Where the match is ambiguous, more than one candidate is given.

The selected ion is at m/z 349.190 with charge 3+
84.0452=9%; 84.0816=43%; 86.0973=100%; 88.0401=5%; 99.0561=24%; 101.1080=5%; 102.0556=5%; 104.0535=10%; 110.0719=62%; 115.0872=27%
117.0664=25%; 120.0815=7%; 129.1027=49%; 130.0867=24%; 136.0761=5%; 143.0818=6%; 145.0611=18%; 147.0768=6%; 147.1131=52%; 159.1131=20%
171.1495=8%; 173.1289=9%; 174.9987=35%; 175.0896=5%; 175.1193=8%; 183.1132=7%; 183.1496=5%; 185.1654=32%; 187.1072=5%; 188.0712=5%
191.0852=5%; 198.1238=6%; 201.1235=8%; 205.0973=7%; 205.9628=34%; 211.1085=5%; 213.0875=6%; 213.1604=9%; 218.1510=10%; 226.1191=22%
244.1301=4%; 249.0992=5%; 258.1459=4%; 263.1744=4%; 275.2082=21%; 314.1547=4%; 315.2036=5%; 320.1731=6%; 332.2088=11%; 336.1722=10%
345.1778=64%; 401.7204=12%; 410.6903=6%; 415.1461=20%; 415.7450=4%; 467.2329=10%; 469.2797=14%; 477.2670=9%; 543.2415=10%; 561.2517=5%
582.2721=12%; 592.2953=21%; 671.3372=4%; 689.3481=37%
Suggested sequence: GSVLPN(+0.98)SDKK
Confidence in the match: 0.99
Close rivals: nothing close
PTMs: deamidation on N6
Calculated mass: 1044.5451 Da
Matched intensity: 59%
Source protein: Sterol carrier protein 2 (Scp2, P32020)
Location: 483-492
Taxon: Mus musculus
Neutral mass: 1044.548 Da
Residues the ladder does not order: G1-S2, S7-D8
Fragment ions: {"imm(L/I)": 86.0973, "y_6++": 345.1778, "y_1+": 147.1131, "y_1-H2O+": 129.1027, "imm(K-NH3)": 84.0816, "y_6+": 689.3481, "int VL-CO": 185.1654, "a_2+": 117.0664, "y_1-NH3+": 130.0867, "b_3-H2O+": 226.1191, "y_2+": 275.2082, "y_5+": 592.2953, "int PN(+0.98)SD": 415.1461, "b_2+": 145.0611, "y_7++": 401.7204, "int PN(+0.98)SDK": 543.2415, "y_6-H2O++": 336.1722, "y_4+": 477.2670, "int VL": 213.1604, "int PN(+0.98)": 213.0875, "y_3-NH3++": 187.1072, "imm(D)": 88.0401, "imm(K)": 101.1080, "y_6-H2O+": 671.3372, "b_3+": 244.1301}

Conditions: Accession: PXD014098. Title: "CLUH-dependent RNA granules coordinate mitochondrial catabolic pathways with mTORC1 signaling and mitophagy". The sample was prepared from Mus musculus. The sample: material: primary hepatocytes; genotype: liver-specific Cluh knockout. Digestion protease: trypsin. MS instrument: Q Exactive | fragmentation: HCD.